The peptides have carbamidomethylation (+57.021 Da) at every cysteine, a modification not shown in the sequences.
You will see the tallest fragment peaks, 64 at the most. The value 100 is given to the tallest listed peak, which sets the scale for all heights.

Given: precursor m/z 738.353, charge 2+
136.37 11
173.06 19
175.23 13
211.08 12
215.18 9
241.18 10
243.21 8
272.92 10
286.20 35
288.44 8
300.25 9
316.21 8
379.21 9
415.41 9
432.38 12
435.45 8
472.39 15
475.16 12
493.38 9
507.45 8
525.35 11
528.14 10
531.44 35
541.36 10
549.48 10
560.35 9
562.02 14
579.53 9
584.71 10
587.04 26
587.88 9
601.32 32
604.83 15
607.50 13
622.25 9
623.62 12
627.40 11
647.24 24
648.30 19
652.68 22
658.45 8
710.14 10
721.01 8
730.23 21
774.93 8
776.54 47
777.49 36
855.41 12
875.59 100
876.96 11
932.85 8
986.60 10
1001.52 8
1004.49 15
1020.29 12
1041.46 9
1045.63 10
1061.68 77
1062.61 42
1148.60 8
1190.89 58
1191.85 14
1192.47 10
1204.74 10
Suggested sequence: [+43.0058]-ELEGEVESEQKR
Confidence in the match: strong, 90%
Molecular formula: C59H98N18O26
Intensity explained: 54%
Bond coverage: 10 of 11
Precursor neutral mass: 1474.691 Da
Residues the ladder does not order: Q10-K11
Peak identities:
175.23  y1
560.35  y4
647.24  y5
776.54  y6
875.59  y7
1004.49  y8
1061.68  y9
531.44  y9^2
1190.89  y10
652.68  y11^2
173.06  b1
286.20  b2
415.41  b3
472.39  b4
601.32  b5
1045.63  b9
986.60  y8-H2O
1062.61  y9 M+1
1191.85  y10 M+1

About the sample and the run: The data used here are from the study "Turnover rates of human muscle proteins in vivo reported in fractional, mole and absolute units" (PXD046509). Organism(s): Homo sapiens. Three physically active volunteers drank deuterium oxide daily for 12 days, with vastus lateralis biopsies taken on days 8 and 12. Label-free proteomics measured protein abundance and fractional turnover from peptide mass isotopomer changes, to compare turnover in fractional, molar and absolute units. The proteins had been digested by trypsin. Tandem mass spectra were obtained on Q Exactive HF by means of HCD fragmentation. Expect fragment mass errors of up to 0.5 m/z.